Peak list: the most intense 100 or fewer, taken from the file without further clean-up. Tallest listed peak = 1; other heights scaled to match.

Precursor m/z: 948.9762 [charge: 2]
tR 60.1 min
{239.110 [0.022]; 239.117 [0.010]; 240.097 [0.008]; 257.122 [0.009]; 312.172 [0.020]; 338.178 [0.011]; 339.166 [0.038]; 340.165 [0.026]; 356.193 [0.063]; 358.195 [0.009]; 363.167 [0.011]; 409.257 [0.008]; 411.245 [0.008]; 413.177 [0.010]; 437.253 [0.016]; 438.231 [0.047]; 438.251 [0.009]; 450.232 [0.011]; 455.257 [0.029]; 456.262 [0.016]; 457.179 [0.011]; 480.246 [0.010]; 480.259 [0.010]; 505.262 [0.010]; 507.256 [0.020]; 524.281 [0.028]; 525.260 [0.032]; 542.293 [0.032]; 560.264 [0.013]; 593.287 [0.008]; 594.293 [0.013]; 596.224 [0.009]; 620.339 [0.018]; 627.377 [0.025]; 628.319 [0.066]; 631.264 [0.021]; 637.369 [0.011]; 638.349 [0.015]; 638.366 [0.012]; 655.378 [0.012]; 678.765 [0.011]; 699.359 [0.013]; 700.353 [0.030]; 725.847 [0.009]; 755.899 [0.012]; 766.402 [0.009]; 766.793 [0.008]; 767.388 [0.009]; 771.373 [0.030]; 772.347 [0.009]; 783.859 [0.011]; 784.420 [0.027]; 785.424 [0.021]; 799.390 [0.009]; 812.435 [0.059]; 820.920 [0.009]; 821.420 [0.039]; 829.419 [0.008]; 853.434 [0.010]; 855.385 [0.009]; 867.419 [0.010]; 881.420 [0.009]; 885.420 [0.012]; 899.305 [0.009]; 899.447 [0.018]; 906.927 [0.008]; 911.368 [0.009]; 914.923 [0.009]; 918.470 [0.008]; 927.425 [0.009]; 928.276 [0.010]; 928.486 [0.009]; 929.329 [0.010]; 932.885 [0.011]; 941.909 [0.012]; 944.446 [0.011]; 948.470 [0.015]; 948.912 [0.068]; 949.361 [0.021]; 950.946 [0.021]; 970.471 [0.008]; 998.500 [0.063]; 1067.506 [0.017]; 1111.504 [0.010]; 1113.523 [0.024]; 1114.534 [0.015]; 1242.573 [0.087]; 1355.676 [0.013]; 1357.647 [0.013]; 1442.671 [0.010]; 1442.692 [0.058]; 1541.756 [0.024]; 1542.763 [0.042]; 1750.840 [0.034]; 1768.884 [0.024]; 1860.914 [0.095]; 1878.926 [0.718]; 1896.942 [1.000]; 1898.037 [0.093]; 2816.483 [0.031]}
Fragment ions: 628.319 -> y(5), 699.359 -> y(6), 812.435 -> y(7), 998.500 -> y(9), 1113.523 -> y(10), 1242.573 -> y(11), 1442.692 -> y(13), 1541.756 -> y(14), 771.373 -> y(14)++, 820.920 -> y(15)++, 1768.884 -> y(16), 257.122 -> b(2), 356.193 -> b(3), 455.257 -> b(4), 542.293 -> b(5), 655.378 -> b(6), 784.420 -> b(7), 899.447 -> b(8), 1750.840 -> b(16), 239.110 -> b(2)-H2O, 240.097 -> b(2)-NH3, 338.178 -> b(3)-H2O, 339.166 -> b(3)-NH3, 437.253 -> b(4)-H2O, 438.231 -> b(4)-NH3, 524.281 -> b(5)-H2O, 525.260 -> b(5)-NH3, 637.369 -> b(6)-H2O, 638.349 -> b(6)-NH3, 766.402 -> b(7)-H2O, 767.388 -> b(7)-NH3, 1067.506 -> b(10)-H2O, 867.419 -> b(16)-NH3++, 1896.942 -> precursor, 456.262 -> b(4) isotope, 785.424 -> b(7) isotope, 1114.534 -> y(10) isotope, 1542.763 -> y(14) isotope
Possible identities:
1) QQVVSIEDADLATGHWK (0.99)
Mods: none; Elemental formula: C83H129N23O28; Calculated monoisotopic mass: 1895.9377 Da; Mass error: +0.1 ppm; Explained intensity: 54%; Bond coverage: 12 of 16; Precursor neutral mass: 1895.938 Da; Residues the ladder does not order: A9-D10, T13-W16

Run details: Protease: trypsin. Instrument | timsTOF Pro.